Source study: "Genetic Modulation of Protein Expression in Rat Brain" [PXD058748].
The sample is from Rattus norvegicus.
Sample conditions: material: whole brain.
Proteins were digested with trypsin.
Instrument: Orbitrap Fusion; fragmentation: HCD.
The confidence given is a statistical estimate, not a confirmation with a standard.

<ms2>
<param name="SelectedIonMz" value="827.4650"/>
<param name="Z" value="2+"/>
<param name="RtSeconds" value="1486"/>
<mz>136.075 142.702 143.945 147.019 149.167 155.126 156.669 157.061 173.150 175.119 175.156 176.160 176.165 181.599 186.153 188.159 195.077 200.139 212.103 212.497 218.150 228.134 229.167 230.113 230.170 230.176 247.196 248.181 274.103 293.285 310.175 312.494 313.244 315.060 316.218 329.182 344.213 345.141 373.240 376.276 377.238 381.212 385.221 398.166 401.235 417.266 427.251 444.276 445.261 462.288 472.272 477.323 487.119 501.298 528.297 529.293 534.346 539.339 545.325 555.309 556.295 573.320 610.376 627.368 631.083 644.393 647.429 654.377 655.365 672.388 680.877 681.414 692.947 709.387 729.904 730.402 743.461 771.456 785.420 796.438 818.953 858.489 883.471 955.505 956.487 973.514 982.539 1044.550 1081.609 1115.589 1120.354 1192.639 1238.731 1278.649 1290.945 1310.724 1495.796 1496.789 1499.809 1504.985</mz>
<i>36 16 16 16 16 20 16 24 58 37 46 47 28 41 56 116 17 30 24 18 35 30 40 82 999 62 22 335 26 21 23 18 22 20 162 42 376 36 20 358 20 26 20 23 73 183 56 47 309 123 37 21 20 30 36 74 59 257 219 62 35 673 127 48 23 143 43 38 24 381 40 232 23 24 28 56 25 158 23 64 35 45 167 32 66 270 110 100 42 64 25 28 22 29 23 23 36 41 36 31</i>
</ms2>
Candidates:
1. [TMT6plex]-NTQVVSDAAYK[TMT6plex] | 0.99
Calculated monoisotopic mass: 1652.9139 Da; Protein match: Nebulette (Nebl, D4A164); Protein positions: 811-821; Taxon: Rattus norvegicus; Precursor neutral mass: 1652.915 Da
Interpreted peaks: immonium Y 136.075, int. QV-CO 200.139, int. TQ-H2O 212.103, int. QV 228.134, int. TQ 230.113, cleaved tag 230.170, int. SDA 274.103, a1 316.218, int. TQV 329.182, b1 344.213, int. SDAA 345.141, y1 376.276, a2 417.266, b2-H2O 427.251, b2 445.261, y2 539.339, a3 545.325, b3-H2O 555.309, b3-NH3 556.295, b3 573.320, y3 610.376, a4 644.393, b4-H2O 654.377, b4-NH3 655.365, b4 672.388, y4 681.414, a5 743.461, b5 771.456, y5 796.438, precursor-NH3^2 818.953, b6 858.489, y6 883.471, b7-H2O 955.505, b7-NH3 956.487, b7 973.514, y7 982.539, b8 1044.550, y8 1081.609, b9 1115.589, y9-NH3 1192.639, b10 1278.649, y10 1310.724